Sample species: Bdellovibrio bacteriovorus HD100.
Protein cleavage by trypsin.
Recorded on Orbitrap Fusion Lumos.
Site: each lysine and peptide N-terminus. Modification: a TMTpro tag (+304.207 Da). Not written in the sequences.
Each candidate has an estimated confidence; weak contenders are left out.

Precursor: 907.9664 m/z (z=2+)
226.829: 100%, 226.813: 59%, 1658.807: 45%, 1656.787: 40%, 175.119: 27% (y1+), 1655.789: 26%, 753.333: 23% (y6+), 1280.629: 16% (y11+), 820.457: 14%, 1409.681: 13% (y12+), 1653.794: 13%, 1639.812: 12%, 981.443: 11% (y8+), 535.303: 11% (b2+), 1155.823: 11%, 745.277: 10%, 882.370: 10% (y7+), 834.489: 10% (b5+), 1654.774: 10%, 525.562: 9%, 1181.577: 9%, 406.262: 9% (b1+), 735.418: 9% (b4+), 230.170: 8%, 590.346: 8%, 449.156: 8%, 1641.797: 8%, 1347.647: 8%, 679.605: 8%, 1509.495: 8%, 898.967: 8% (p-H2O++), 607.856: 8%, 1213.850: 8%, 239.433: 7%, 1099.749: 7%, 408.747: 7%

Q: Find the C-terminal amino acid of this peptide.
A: R, that is, arginine.

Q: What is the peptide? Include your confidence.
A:
* TEVTVVEGMQFDR (prob. 99%)

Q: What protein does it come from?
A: Chaperonin GroEL (groEL, Q6MRI1), residues 184 to 196.

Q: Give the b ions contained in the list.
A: b1, b2, b4 and b5.

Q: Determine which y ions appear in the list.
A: y1, y6, y7, y8, y11 and y12.